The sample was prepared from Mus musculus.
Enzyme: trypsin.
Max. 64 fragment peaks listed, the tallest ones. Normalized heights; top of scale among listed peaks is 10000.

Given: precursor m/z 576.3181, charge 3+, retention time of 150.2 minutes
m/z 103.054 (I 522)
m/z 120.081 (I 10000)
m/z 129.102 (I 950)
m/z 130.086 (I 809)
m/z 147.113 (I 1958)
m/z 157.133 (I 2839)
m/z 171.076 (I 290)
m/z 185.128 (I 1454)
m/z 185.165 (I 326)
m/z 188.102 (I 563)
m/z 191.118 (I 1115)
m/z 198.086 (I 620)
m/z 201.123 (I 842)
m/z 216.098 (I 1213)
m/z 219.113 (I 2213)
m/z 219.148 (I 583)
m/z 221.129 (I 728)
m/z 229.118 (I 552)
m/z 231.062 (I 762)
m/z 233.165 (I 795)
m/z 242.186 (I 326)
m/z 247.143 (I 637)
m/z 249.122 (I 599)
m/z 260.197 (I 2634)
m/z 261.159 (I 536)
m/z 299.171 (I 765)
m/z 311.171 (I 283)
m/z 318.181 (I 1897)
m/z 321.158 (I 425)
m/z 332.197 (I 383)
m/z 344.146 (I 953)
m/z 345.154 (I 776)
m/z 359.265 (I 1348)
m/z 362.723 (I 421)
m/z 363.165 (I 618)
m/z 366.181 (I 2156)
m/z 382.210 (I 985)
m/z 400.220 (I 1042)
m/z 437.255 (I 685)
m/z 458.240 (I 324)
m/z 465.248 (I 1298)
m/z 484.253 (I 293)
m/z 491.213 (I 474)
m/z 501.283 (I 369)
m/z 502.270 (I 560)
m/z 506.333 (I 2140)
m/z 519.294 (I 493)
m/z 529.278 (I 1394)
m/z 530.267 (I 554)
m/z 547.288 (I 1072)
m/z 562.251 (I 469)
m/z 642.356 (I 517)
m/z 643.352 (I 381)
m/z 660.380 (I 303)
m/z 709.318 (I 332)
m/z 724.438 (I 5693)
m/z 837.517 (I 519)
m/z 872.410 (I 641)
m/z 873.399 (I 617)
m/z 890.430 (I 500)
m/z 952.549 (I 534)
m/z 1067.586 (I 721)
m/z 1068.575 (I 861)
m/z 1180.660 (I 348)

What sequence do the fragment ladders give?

Neutral mass 1725.932 Da (precursor m/z 576.3181, 3+).

y series, read from the C-terminus, starting from water plus a proton (19.018):
y1 147.113: +128.095 = K
y2 260.197: +113.084 = L/I
y3 359.265: +99.068 = V
y4 506.333: +147.068 = F
y6 724.438: +218.105 = possibly A + F (order not shown)
y7 837.517: +113.079 = L/I
y8 952.549: +115.032 = D
y9 1067.586: +115.037 = D
y10 1180.660: +113.074 = L/I
From the last y ion up to MH+: 546.28 = residues not identified by this step

b series, read from the N-terminus, starting from a proton (1.007):
b2 185.128: +184.121 = possibly A + L/I (order not shown)
b3 299.171: +114.043 = N
b4 400.220: +101.049 = T
b5 547.288: +147.068 = F
b? 890.430: +343.142 = residues not identified by this step

Putting the steps together: <184.121>NTFLDDL<218.105>FVLK. This is not a full sequence. Each L may be isoleucine.

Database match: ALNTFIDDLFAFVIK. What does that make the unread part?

- AL: calculated 184.121, observed 184.121
- FA: calculated 218.106, observed 218.105
The peptide's calculated mass is 1725.934 Da.

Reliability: confident, 99%
Assignments: 147.113 -> y1, 260.197 -> y2, 359.265 -> y3, 506.333 -> y4, 724.438 -> y6, 362.723 -> y6^2, 837.517 -> y7, 952.549 -> y8, 1067.586 -> y9, 1180.660 -> y10, 185.128 -> b2, 299.171 -> b3, 400.220 -> b4, 547.288 -> b5, 890.430 -> b8, 129.102 -> y1-18, 130.086 -> y1-17, 242.186 -> y2-18, 382.210 -> b4-18, 529.278 -> b5-18, 642.356 -> b6-18, 872.410 -> b8-18, 873.399 -> b8-17, 157.133 -> a2, 519.294 -> a5, 188.102 -> int(NT-28), 191.118 -> int(FA-28), 198.086 -> int(NT-18), 201.123 -> int(ID-28), 216.098 -> int(NT), 219.113 -> int(FA), 219.148 -> int(FV-28), 221.129 -> int(TF-28), 229.118 -> int(ID), 231.062 -> int(DD), 233.165 -> int(FI-28), 247.143 -> int(FV), 249.122 -> int(TF), 261.159 -> int(FI), 318.181 -> int(AFV), 332.197 -> int(LFA), 344.146 -> int(IDD), 345.154 -> int(NTF-18), 363.165 -> int(NTF), 366.181 -> int(FAF), 465.248 -> int(FAFV), 491.213 -> int(FIDD), 120.081 -> Imm-F